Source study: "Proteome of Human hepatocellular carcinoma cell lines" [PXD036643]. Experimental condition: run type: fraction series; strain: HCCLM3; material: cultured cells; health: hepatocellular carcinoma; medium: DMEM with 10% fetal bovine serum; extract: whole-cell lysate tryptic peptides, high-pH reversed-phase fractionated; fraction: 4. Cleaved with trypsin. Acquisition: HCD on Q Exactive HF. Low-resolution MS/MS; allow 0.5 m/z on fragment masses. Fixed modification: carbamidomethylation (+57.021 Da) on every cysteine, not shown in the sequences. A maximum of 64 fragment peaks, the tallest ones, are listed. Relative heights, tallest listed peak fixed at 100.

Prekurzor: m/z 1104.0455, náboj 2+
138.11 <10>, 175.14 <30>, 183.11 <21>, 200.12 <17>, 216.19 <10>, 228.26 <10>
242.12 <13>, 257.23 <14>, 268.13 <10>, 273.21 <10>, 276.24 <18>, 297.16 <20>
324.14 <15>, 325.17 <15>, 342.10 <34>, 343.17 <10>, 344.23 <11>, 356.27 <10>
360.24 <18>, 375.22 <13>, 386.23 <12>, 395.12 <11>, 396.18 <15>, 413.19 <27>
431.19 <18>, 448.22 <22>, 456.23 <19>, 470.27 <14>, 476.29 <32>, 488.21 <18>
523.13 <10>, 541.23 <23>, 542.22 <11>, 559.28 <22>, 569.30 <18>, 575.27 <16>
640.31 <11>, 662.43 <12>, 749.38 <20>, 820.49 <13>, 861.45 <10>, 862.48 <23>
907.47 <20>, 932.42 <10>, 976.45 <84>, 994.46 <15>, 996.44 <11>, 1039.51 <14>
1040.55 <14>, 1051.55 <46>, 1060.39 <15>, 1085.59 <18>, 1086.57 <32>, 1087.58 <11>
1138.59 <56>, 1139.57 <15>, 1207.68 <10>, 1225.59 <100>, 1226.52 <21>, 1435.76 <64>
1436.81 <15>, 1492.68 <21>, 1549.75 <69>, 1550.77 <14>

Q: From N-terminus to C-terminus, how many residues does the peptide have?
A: Number of residues: 25.

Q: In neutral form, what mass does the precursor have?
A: Neutral mass: 2206.076 Da; formula: (m/z − 1.00728) × 2.

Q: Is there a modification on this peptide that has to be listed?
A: Modifications to report: none.

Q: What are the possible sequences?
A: ASGSGAQVGGPISSGSSASSVTVTR (prob. 0.99)

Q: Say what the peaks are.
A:
| m/z | ion |
|---|---|
| 175.14 | y1 |
| 276.24 | y2 |
| 375.22 | y3 |
| 476.29 | y4 |
| 575.27 | y5 |
| 662.43 | y6 |
| 749.38 | y7 |
| 820.49 | y8 |
| 907.47 | y9 |
| 994.46 | y10 |
| 1051.55 | y11 |
| 1138.59 | y12 |
| 1225.59 | y13 |
| 1435.76 | y15 |
| 1492.68 | y16 |
| 1549.75 | y17 |
| 996.44 | y22(2+) |
| 216.19 | b3 |
| 360.24 | b5 |
| 431.19 | b6 |
| 559.28 | b7 |
| 342.10 | b5-18 |
| 413.19 | b6-18 |
| 541.23 | b7-18 |
| 640.31 | b8-18 |
| 1226.52 | y13+i |
| 1436.81 | y15+i |
| 1550.77 | y17+i |